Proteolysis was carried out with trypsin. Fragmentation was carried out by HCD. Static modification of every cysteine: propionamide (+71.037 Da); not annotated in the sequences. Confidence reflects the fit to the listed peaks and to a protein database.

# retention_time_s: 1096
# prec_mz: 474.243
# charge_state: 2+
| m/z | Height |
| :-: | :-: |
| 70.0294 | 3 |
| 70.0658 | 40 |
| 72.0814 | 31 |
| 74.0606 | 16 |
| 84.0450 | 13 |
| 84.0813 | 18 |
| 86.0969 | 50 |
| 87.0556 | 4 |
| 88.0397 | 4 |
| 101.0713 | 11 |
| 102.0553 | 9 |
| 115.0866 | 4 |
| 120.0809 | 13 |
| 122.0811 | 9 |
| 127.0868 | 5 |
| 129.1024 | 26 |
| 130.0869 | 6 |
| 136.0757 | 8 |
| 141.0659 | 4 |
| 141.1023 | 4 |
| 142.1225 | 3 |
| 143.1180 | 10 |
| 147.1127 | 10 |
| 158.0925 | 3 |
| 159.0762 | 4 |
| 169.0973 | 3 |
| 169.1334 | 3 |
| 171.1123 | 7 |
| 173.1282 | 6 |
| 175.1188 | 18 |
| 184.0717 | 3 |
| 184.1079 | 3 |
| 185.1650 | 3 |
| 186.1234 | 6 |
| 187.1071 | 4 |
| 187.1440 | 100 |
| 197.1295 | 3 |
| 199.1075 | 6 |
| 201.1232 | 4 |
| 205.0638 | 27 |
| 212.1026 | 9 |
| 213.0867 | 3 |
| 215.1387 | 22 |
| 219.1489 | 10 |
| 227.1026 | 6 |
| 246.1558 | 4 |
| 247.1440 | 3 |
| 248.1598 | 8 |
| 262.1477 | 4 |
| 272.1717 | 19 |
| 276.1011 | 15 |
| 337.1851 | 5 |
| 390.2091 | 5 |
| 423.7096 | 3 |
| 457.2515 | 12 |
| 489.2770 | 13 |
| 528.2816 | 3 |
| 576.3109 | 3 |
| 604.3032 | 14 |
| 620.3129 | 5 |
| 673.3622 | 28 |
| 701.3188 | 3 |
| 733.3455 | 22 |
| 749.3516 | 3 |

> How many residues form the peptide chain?
8 residues.

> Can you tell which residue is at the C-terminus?
Arginine, written R.

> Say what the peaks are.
{"y1+": 175.1188, "y2+": 262.1477, "y3+": 390.2091, "y4+": 489.2770, "y5+": 604.3032, "y6+": 733.3455, "b2+": 215.1387, "y1-NH3+": 158.0925, "b2-H2O+": 197.1295, "a1+": 74.0606, "a2+": 187.1440, "imm. V": 72.0814, "imm. E-H2O": 84.0450, "imm. L/I": 86.0969, "imm. D": 88.0397, "imm. Q": 101.0713, "imm. E": 102.0553}

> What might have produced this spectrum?
TLEDVQSR
Estimated probability: 99%

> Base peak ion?
The peak at m/z 187.1440 comes from a2+, that is, the first 2 residues (TL), charge 1+, minus CO.

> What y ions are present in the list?
y1, y2, y3, y4, y5 and y6.

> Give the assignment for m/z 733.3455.
The ion y6+ accounts for m/z 733.3455: the last 6 residues (EDVQSR), charge 1+.

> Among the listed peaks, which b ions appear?
b2.